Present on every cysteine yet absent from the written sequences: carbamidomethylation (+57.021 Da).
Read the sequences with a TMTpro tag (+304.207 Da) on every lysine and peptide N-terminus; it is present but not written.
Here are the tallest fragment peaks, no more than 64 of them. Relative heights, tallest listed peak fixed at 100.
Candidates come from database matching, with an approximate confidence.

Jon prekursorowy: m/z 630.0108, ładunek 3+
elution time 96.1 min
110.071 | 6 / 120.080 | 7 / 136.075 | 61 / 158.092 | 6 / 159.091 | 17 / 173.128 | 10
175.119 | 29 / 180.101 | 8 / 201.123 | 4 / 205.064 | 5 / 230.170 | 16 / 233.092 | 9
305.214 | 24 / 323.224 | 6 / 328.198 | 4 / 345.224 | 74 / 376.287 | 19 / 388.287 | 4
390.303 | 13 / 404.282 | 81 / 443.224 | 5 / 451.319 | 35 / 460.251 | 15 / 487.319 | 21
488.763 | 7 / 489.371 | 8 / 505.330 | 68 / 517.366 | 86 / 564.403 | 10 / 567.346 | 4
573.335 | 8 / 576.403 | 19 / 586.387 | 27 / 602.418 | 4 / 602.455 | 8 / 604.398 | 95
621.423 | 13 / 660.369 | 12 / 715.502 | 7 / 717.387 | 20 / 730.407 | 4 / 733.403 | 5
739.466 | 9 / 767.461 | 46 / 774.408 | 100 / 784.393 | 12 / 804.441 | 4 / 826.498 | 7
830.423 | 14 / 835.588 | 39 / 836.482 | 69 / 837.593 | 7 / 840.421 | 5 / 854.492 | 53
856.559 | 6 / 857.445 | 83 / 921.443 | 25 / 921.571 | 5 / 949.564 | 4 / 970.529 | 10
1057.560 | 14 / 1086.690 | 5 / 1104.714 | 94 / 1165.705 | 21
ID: ISVYSIM[+15.9949]GGSIDGLR, 0.99
Modifications: oxidation on M7 | Chemical formula: C76[13C]7H139N19[15N]2O26S | Error: +0.5 ppm | Bonds covered: 12 of 14 | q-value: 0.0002 | Taxon: Mus musculus | Measured neutral mass: 1887.011 Da
Marked peaks: 175.119 = y1; 345.224 = y3; 460.251 = y4; 573.335 = y5; 660.369 = y6; 717.387 = y7; 774.408 = y8; 921.443 = y9; 505.330 = b2; 604.398 = b3; 767.461 = b4; 854.492 = b5; 158.092 = y1-NH3; 328.198 = y3-NH3; 443.224 = y4-NH3; 857.445 = y9-CH4SO; 970.529 = y10-CH4SO; 1057.560 = y11-CH4SO; 487.319 = b2-H2O; 586.387 = b3-H2O; 836.482 = b5-H2O; 949.564 = b6-H2O; 390.303 = a1; 576.403 = a3; 739.466 = a4; 826.498 = a5; 173.128 = SI-CO internal; 201.123 = SI internal; 205.064 = M[+15.9949]G internal; 136.075 = immonium Y; 305.214 = cleaved tag

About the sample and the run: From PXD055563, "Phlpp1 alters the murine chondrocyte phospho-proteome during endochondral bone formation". The biological material was derived from Mus musculus. Digestion protease: trypsin. Measured on Orbitrap Fusion Lumos.